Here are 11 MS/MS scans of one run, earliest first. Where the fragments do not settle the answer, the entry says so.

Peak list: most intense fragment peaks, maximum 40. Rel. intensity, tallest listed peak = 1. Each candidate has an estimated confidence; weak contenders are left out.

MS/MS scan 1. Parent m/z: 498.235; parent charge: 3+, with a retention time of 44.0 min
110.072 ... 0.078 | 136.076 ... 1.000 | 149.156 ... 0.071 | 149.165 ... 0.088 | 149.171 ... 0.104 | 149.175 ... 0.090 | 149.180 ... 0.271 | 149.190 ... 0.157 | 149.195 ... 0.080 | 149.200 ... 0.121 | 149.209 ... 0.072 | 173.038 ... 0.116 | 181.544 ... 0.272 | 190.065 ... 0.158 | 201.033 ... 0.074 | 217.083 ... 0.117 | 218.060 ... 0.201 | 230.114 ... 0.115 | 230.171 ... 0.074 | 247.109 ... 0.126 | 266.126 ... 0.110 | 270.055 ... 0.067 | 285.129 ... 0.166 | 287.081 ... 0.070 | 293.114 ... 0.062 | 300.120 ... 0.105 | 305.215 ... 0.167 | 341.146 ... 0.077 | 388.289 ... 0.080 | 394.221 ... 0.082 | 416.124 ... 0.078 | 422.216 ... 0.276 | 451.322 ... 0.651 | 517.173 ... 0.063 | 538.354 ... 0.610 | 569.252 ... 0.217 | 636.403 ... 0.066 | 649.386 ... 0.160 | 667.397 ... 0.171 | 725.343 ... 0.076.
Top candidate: NCSETQYESK(+304.21)
Assignment confidence: 0.85
Fragment assignments: 136.076 imm. Y | 190.065 a2 | 201.033 b2-NH3 | 217.083 int SE | 218.060 b2 | 230.114 int TQ | 287.081 b3-H2O | 293.114 int YE | 305.215 intact tag | 416.124 b4-H2O | 451.322 y1 | 517.173 b5-H2O | 538.354 y2 | 649.386 y3-H2O | 667.397 y3

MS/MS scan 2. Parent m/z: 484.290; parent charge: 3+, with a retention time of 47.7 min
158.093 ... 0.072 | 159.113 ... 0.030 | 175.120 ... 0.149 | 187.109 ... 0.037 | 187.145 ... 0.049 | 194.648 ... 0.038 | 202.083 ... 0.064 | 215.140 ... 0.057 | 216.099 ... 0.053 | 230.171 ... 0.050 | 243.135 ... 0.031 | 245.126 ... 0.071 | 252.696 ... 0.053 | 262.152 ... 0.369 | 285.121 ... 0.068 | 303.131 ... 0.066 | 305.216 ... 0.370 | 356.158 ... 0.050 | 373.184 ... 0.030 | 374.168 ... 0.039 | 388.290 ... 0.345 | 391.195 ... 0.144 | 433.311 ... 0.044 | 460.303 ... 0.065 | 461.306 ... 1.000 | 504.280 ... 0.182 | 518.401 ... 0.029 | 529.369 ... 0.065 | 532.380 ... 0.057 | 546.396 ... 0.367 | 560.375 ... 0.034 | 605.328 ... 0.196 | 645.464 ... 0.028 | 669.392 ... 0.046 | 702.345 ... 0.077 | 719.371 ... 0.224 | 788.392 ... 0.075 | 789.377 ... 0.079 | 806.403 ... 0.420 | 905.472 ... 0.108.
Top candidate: IK(+304.21)VSNTLESR
Assignment confidence: 0.99
Fragment assignments: 158.093 y1-NH3 | 159.113 int VS-CO | 175.120 y1 | 187.109 int VS | 187.145 int TL-CO | 202.083 int SN | 215.140 int TL | 216.099 int NT | 243.135 int LE | 245.126 y2-NH3 | 262.152 y2 | 285.121 int SNT-H2O | 303.131 int SNT | 305.216 intact tag | 373.184 y3-H2O | 374.168 y3-NH3 | 391.195 y3 | 504.280 y4 | 518.401 a2 | 529.369 b2-NH3 | 532.380 int K(+304.21)V | 546.396 b2 | 605.328 y5 | 645.464 b3 | 669.392 y9++ | 702.345 y6-NH3 | 719.371 y6 | 788.392 y7-H2O | 789.377 y7-NH3 | 806.403 y7 | 905.472 y8

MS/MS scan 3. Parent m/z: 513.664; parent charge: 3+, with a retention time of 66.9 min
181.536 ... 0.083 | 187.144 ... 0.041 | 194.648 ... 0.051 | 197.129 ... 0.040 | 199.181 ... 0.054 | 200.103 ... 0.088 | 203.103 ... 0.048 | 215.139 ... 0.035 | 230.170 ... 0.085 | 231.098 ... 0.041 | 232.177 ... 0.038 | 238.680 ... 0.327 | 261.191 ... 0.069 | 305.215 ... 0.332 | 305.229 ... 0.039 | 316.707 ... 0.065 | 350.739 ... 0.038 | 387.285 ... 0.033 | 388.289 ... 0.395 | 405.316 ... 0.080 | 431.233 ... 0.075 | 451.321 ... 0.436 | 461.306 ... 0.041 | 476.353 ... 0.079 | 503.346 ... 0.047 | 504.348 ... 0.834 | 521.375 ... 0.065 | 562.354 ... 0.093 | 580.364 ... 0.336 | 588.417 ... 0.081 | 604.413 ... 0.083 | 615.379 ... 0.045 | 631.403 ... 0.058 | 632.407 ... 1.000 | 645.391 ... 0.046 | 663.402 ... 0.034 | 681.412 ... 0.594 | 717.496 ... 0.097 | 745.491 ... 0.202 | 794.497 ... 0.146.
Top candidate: K(+304.21)AQIITEK(+304.21)
Assignment confidence: 0.85
Could also be: (+304.21)-KAQIITEK(+304.21) [0.05]
The doubt is over which residue is modified.
Fragment assignments under the best match: 187.144 int IT-CO | 197.129 int IT-H2O | 200.103 int AQ | 203.103 int TE-CO | 215.139 int IT | 231.098 int TE | 305.215 intact tag | 316.707 b3++ | 405.316 a1 | 451.321 y1 | 476.353 a2 | 504.348 b2 | 562.354 y2-H2O | 580.364 y2 | 604.413 a3 | 615.379 b3-NH3 | 632.407 b3 | 663.402 y3-H2O | 681.412 y3 | 717.496 a4 | 745.491 b4 | 794.497 y4

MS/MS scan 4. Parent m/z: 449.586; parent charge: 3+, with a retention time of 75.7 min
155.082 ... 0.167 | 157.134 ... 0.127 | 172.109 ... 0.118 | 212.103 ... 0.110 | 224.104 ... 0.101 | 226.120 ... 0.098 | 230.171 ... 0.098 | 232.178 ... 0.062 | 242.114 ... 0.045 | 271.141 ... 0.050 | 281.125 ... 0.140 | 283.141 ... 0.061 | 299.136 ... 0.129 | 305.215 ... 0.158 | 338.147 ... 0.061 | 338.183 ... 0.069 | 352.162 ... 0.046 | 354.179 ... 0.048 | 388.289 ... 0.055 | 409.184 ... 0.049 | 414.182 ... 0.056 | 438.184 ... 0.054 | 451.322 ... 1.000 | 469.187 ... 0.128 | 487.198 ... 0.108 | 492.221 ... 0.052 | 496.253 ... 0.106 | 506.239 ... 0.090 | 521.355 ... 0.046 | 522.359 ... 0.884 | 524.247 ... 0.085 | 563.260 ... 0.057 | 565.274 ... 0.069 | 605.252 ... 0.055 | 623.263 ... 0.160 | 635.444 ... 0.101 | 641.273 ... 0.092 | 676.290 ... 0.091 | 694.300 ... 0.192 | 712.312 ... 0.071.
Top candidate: MGPGSGPGALAK(+304.21)
Assignment confidence: 0.90
Fragment assignments: 155.082 int GP | 212.103 int GPG | 224.104 int PGS-H2O | 226.120 int PGA | 242.114 int PGS | 283.141 int GPGA | 299.136 int GPGS | 305.215 intact tag | 451.322 y1 | 469.187 b6-H2O | 487.198 b6 | 522.359 y2 | 623.263 b8-H2O | 635.444 y3 | 641.273 b8 | 694.300 b9-H2O | 712.312 b9

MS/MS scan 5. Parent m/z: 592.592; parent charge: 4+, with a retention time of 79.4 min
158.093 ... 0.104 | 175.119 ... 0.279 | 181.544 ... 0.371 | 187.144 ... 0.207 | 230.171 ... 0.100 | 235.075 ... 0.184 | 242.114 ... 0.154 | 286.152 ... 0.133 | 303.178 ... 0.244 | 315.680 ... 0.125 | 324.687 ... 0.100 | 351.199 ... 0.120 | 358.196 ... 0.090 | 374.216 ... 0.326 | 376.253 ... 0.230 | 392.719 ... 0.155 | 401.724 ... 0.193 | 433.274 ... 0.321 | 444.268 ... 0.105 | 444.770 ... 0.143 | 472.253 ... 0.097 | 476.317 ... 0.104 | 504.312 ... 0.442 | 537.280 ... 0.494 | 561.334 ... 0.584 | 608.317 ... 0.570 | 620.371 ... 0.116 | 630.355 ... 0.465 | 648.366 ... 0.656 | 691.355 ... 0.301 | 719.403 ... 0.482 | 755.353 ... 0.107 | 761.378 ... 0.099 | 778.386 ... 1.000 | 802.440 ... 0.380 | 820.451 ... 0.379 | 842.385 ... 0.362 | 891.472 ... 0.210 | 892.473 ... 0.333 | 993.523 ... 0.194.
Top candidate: (+304.21)-GAAGSGPVVLPAGMINPSVPIR at M+3
Assignment confidence: 0.90
Fragment assignments: 158.093 y1-NH3 | 175.119 y1 | 242.114 int SGP | 433.274 b2 | 476.317 a3 | 504.312 b3 | 561.334 b4 | 620.371 a5 | 630.355 b5-H2O | 648.366 b5 | 802.440 b7

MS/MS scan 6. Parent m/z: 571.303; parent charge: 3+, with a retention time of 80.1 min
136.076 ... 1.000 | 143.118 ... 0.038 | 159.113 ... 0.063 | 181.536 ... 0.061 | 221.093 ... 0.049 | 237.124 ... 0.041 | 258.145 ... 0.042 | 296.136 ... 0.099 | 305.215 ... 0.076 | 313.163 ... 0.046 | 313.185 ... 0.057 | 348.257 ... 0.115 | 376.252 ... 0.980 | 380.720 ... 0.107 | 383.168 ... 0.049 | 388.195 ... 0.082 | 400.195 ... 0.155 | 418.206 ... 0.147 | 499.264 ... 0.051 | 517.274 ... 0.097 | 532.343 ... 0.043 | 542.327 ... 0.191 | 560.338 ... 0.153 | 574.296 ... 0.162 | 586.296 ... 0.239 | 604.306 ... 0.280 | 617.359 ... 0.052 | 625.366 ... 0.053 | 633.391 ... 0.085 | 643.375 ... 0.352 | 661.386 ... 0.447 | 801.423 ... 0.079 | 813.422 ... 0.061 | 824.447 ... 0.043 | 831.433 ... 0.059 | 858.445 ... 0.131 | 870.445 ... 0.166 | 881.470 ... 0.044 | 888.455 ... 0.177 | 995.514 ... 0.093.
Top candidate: (+304.21)-APSTYGGGLSVSS(-18.01)SR
Assignment confidence: 0.35
Could also be: (+304.21)-APSTYGGGLSVSSS(-18.01)R [0.35]; (+304.21)-APSTYGGGLSVS(-18.01)SSR [0.20]
The doubt is over which residue is modified.
Fragment assignments under the best match: 136.076 imm. Y | 221.093 int YG | 258.145 int GLS | 305.215 intact tag | 313.163 y3-H2O | 348.257 a1 | 376.252 b1 | 400.195 y4-H2O | 418.206 y4 | 499.264 y5-H2O | 517.274 y5 | 532.343 a3 | 542.327 b3-H2O | 560.338 b3 | 586.296 y6-H2O | 604.306 y6 | 633.391 a4 | 643.375 b4-H2O | 661.386 b4 | 813.422 y9-H2O | 824.447 b5 | 831.433 y9 | 870.445 y10-H2O | 881.470 b6 | 888.455 y10 | 995.514 b8

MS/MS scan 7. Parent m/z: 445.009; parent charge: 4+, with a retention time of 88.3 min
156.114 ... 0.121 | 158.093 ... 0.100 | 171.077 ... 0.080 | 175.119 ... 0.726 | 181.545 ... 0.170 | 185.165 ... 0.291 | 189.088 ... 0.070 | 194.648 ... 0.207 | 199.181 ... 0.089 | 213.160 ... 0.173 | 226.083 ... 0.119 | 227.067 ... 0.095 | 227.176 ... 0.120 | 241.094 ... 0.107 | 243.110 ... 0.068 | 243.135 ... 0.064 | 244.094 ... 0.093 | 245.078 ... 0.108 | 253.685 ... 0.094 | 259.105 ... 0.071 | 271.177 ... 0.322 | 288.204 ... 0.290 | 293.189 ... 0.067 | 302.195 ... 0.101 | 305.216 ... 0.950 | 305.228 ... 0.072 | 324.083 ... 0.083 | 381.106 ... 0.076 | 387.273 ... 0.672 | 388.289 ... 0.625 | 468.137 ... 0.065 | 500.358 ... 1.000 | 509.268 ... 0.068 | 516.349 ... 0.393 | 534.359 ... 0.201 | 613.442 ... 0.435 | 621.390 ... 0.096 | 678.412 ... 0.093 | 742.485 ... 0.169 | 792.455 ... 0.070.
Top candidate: K(+304.21)TSGNQDEILVIR
Assignment confidence: 0.85
Could also be: (+304.21)-KTSGNQDEILVIR [0.10]
The doubt is over which residue is modified.
Fragment assignments under the best match: 158.093 y1-NH3 | 171.077 int TS-H2O | 175.119 y1 | 185.165 int LV-CO | 189.088 int TS | 199.181 int IL-CO | 213.160 int LV | 227.067 int DE-H2O | 227.176 int IL | 241.094 int SGN-H2O | 243.110 int NQ | 243.135 int EI | 244.094 int QD | 245.078 int DE | 259.105 int SGN | 271.177 y2-NH3 | 288.204 y2 | 302.195 b3-H2O++ | 305.216 intact tag | 387.273 y3 | 500.358 y4 | 509.268 b7-H2O++ | 516.349 b2-H2O | 534.359 b2 | 613.442 y5 | 621.390 b3 | 678.412 b4 | 742.485 y6 | 792.455 b5

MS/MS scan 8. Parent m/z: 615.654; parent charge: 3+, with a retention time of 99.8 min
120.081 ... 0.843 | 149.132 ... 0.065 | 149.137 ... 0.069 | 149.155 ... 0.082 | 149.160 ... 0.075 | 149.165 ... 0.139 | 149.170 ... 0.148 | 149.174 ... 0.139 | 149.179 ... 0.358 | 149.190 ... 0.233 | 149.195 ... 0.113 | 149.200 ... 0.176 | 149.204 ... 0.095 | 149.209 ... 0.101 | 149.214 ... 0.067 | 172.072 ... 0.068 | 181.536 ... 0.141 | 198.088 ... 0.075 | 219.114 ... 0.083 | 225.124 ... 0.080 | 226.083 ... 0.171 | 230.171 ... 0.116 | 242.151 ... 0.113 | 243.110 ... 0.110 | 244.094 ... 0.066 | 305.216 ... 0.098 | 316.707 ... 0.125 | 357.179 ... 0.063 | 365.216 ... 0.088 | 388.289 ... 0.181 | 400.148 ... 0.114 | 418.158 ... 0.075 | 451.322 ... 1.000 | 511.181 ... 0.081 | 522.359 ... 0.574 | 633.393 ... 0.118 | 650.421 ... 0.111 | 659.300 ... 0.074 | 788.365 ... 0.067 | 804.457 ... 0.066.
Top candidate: LQDTNSFFAGNQAK(+304.21)
Assignment confidence: 0.90
Fragment assignments: 120.081 imm. F | 172.072 int GN | 219.114 int FA | 225.124 b2-NH3 | 242.151 b2 | 243.110 int NQ | 244.094 int QD | 305.216 intact tag | 357.179 b3 | 418.158 int DTNS | 451.322 y1 | 522.359 y2 | 633.393 y3-NH3 | 650.421 y3 | 659.300 b6 | 788.365 b7-H2O | 804.457 y5-NH3

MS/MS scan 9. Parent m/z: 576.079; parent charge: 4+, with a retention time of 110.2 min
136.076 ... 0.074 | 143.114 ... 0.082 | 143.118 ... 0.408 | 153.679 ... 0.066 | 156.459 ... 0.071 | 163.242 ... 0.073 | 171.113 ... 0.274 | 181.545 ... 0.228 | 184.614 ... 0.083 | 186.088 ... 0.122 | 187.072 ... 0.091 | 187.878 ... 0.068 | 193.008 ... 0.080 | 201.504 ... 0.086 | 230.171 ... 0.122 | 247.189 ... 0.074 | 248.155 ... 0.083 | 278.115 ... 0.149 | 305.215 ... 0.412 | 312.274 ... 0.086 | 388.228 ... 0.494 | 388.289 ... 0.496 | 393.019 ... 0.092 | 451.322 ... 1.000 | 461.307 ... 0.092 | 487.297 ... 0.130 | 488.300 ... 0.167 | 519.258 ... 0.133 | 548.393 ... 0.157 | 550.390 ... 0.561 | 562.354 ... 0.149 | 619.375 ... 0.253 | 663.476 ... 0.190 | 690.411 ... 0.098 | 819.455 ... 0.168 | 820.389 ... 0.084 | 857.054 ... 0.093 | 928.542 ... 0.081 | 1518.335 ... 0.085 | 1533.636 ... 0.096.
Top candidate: AVANYDSVEAGEK(+304.21)LVK(+304.21)
Assignment confidence: 0.90
Fragment assignments: 136.076 imm. Y | 143.118 a2 | 171.113 b2 | 305.215 intact tag | 451.322 y1 | 519.258 b5 | 548.393 y4++ | 550.390 y2 | 619.375 int GEK(+304.21) | 663.476 y3 | 690.411 int AGEK(+304.21) | 820.389 b8

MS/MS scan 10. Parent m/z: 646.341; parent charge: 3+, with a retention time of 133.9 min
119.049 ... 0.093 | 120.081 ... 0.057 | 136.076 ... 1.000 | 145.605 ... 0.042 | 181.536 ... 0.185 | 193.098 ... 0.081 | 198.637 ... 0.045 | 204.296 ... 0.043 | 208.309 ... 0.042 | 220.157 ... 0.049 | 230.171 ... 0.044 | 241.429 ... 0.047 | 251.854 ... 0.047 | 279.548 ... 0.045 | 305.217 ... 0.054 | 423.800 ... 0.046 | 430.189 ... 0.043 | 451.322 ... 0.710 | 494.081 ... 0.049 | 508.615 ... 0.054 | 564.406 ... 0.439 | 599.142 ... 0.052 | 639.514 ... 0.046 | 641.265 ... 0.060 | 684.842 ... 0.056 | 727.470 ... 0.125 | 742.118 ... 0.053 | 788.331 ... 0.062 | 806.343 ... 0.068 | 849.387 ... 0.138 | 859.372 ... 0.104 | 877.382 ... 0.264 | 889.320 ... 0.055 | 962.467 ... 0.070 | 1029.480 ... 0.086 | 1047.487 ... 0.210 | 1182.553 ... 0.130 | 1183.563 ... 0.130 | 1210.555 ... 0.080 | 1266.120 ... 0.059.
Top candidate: ESGDRNFAIGYYLK(+304.21)
Assignment confidence: 0.90
Fragment assignments: 120.081 imm. F | 136.076 imm. Y | 305.217 intact tag | 430.189 b8-H2O++ | 451.322 y1 | 564.406 y2 | 641.265 b6-H2O | 727.470 y3 | 788.331 b7-H2O | 806.343 b7 | 849.387 a8 | 859.372 b8-H2O | 877.382 b8 | 1029.480 b10-H2O | 1047.487 b10 | 1182.553 a11 | 1183.563 a11 13C | 1210.555 b11

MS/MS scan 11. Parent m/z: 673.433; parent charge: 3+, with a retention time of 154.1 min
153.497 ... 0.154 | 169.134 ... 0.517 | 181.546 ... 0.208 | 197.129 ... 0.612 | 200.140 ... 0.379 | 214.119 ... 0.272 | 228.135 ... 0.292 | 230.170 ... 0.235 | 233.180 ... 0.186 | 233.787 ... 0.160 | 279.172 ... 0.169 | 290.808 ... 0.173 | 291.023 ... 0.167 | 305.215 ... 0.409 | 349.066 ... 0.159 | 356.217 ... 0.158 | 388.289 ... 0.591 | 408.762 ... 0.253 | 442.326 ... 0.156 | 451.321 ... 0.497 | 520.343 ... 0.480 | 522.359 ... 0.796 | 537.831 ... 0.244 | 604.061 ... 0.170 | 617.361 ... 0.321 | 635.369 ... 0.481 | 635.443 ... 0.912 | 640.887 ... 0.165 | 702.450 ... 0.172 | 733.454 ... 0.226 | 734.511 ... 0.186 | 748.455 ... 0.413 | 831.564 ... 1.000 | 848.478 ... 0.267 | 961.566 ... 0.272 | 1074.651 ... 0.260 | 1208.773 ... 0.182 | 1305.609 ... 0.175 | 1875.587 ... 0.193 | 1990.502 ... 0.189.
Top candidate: LDSK(+304.21)VNIIPVIAK(+304.21)
Assignment confidence: 0.99
Fragment assignments: 305.215 intact tag | 451.321 y1 | 522.359 y2 | 537.831 b7++ | 617.361 int DSK(+304.21)-H2O | 635.369 int DSK(+304.21) | 635.443 y3 | 733.454 int SK(+304.21)VN | 734.511 y4 | 748.455 b4 | 831.564 y5 | 961.566 b6 | 1074.651 b7

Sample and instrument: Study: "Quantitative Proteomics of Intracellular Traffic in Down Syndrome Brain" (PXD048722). Biological source: Mus musculus. The study asks whether chronic fluoxetine treatment in young adulthood changes the synaptic proteome of the cerebral cortex in the Ts65Dn Down syndrome mouse model compared with euploid littermates. Male trisomic and euploid mice received fluoxetine or water from 28 to 88 days of age (4 per group), and synaptic fractions were compared by multiplexed quantitative proteomics. Sample details: strain: Ts65Dn x B6C3F1 offspring; material: cerebral cortex synaptic fraction; extract: Triton-insoluble synaptic fraction. The digestion used trypsin. MS instrument: Orbitrap Fusion.